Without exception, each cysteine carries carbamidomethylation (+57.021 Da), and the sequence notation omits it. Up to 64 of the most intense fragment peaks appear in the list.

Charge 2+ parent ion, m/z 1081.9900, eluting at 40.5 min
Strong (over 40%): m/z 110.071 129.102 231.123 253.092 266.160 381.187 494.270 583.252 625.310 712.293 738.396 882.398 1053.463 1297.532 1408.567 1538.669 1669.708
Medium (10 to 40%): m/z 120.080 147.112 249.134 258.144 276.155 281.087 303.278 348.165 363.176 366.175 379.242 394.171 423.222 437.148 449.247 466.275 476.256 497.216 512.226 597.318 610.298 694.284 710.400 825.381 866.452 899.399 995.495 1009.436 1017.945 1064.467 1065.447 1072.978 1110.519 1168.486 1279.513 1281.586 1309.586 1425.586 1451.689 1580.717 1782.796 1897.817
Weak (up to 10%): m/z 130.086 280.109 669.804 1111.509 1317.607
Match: KHDIMIQEN(+0.98)GNGLECFEK
Est. probability: 99%
Formula: C91H143N25O32S2
Monoisotopic mass: 2161.9772 Da
Mass error: -5.4 ppm
Explained intensity: 83%
Taxon: Homo sapiens
Neutral mass: 2161.965 Da
Order not fixed by the main ion series: G10-N11
Labelled peaks:
y1 +K	147.11
y2 +E	276.16
y3 +F	423.22
y4 +C	583.25
y5 +E	712.29
y6 +L	825.38
y7 +G	882.40
y9 +GN	1053.46
y10 +N(+0.98)	1168.49
y11 +E	1297.53
y12 +Q	1425.59
y13 +I	1538.67
y14 +M	1669.71
y15 +I	1782.80
y16 +D	1897.82
y17(2+) +H	1017.95
b2 +KH	266.16
b3 +D	381.19
b4 +I	494.27
b5 +M	625.31
b6 +I	738.40
b7 +Q	866.45
b8 +E	995.50
b9 +N(+0.98)	1110.52
b11 +GN	1281.59
b12(2+) +G	669.80
b13 +L	1451.69
b14 +E	1580.72
y1-H2O	129.10
y1-NH3	130.09
y2-H2O	258.14
y5-H2O	694.28
y11-H2O	1279.51
y12-NH3	1408.57
y17-NH3(2+)	1009.44
b2-NH3	249.13
b3-H2O	363.18
b4-H2O	476.26
a4	466.28
a5	597.32
a6	710.40
prec-H2O(2+)	1072.98
int. HD	253.09
int. HDI	366.18
int. ECF	437.15
int. HDIM	497.22
immonium H	110.07
immonium F	120.08

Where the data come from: The sample comes from Homo sapiens. The study maps arginine methylation sites across the human proteome in HEK293 cells. Methyl-arginine peptides were enriched from lysates prepared with guanidine hydrochloride or RIPA buffer in two experiments, each fractionated into 14 fractions. SILAC experiments compared knockdown of PRMT1, PRMT4 or PRMT5, or treatment with an EPZ PRMT inhibitor, against control cells at proteome and methyl-peptide level. Experimental condition: strain: HEK293; material: cells; extract: total proteome; method: SILAC labelling; fraction: 10. Protease: trypsin. Fragmentation technique: HCD.